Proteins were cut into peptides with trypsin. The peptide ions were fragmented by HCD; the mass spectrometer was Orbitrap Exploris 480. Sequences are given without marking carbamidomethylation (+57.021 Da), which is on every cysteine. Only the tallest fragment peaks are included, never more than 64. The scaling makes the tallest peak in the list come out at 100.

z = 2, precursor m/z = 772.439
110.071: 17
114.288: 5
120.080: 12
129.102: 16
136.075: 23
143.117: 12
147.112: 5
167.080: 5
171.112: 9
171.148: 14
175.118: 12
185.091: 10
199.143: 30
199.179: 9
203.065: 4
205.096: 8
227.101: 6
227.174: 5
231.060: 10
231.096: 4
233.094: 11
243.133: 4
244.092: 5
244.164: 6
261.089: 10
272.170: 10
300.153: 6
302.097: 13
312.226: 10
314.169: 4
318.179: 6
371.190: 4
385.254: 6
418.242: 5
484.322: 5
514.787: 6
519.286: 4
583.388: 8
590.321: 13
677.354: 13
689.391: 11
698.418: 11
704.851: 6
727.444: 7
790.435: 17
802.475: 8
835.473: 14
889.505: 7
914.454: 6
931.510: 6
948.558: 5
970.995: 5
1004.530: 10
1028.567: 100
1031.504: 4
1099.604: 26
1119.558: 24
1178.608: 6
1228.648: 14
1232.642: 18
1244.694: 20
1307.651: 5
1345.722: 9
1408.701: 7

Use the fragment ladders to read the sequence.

The precursor has m/z 772.439 and charge 2+, which gives a neutral mass of 1542.863 Da.

y ladder as read from the C-terminus, with water plus a proton (19.018) as the base:
y1 175.118: +156.100 = R
y ion 519.286: +344.168 = a stretch that the mass alone does not identify
y ion 590.321: +71.035 = A
y ion 677.354: +87.033 = S
y ion 790.435: +113.081 = L/I
y ion 889.505: +99.070 = V
y ion 1004.530: +115.025 = D
y ion 1119.558: +115.028 = D
y ion 1232.642: +113.084 = L/I
y ion 1345.722: +113.080 = L/I
Difference between MH+ and the last y ion: 198.15 = tentatively V + V

We read the b series from the N-terminus, starting from a proton (1.007):
b2 199.143: +198.136 = tentatively V + V
b3 312.226: +113.083 = L/I

So far the sequence reads <gap 198.136>LLDDVLSA<gap 344.168>R, with masses in place of the unread parts. L stands for leucine or isoleucine, which have the same mass.

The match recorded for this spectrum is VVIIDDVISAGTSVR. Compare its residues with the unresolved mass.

The gap of 198.136 is VV, calculated 198.137.
The gap of 344.168 is GTSV, calculated 344.170.
The peptide's calculated mass is 1542.862 Da.

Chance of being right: 99%
Fragment annotation:
171.148  a2
175.118  y1
199.143  b2
312.226  b3
519.286  y5
590.321  y6
677.354  y7
790.435  y8
889.505  y9
1004.530  y10
1119.558  y11
1232.642  y12
1345.722  y13
Probably mixed in: DDALKLDPYNEETGITEDDIHDVVLPR [z=4] - b2 231.060, y2 272.170, b3 302.097, y3 385.254, y4 484.322, y5 583.388, y6 698.418, y7 835.473, y8 948.558, b9 1031.504, y10 1178.608, y11 1307.651, y12 1408.701